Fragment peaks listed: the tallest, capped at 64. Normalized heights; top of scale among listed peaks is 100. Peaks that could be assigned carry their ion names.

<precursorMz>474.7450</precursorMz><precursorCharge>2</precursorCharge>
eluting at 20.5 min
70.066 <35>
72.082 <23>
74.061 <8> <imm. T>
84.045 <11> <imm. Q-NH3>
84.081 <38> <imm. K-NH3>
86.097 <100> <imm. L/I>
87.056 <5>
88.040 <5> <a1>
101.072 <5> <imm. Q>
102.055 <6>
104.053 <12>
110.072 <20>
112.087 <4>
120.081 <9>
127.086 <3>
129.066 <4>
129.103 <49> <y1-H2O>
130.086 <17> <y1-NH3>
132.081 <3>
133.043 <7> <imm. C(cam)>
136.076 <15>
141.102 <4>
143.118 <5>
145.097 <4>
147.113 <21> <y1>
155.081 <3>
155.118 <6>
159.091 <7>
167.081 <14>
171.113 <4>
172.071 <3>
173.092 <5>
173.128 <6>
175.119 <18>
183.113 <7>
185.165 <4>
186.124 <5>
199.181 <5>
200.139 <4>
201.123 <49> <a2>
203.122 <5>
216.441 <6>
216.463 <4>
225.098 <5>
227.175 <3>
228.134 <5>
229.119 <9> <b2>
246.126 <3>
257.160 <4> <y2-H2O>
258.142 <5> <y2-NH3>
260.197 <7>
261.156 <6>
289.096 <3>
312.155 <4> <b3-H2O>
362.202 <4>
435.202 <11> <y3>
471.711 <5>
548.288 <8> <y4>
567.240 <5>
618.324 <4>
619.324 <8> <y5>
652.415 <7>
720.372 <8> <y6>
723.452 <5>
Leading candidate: DLTAIC(+57.02)QK
Estimated probability: 0.99
Molecular formula: C39H69N11O14S | Monoisotopic mass: 947.4746 Da | Precursor mass error: +0.9 ppm | Neutral mass: 947.475 Da

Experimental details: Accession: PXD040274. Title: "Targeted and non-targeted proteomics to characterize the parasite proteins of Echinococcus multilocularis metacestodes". The sample was sourced from Echinococcus multilocularis. Conditions of this sample: material: metacestode vesicle tissue; method: nanoLC C18, Q Exactive, data-dependent label-free. Digested with trypsin. Fragmentation was carried out by HCD.